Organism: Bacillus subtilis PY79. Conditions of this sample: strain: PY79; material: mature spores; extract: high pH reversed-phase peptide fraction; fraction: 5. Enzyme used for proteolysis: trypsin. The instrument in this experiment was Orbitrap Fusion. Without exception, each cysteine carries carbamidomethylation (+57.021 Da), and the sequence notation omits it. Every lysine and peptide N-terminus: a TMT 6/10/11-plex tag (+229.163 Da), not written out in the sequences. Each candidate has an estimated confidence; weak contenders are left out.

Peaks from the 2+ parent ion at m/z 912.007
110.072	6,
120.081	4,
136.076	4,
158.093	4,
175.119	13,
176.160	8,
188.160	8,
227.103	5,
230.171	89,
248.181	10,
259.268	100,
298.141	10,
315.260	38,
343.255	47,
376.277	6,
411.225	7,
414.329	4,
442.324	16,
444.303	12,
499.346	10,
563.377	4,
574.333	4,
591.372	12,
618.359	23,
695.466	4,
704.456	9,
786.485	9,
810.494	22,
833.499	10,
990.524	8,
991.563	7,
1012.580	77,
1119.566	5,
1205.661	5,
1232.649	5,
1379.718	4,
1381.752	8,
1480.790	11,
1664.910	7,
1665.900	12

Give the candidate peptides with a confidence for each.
{"ITFLETGVDTLTAGR": "confident, 99%"}

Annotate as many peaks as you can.
| m/z | ion |
|---|---|
| 120.081 | imm. F |
| 158.093 | y(1)-NH3 |
| 175.119 | y(1) |
| 230.171 | whole tag |
| 315.260 | a(1) |
| 343.255 | b(1) |
| 444.303 | b(2) |
| 563.377 | a(3) |
| 591.372 | b(3) |
| 618.359 | y(6) |
| 704.456 | b(4) |
| 833.499 | b(5) |
| 990.524 | y(10) |
| 991.563 | b(7) |
| 1119.566 | y(11) |
| 1205.661 | b(9) |
| 1232.649 | y(12) |
| 1379.718 | y(13) |

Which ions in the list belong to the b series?
b1, b2, b3, b4, b5, b7 and b9.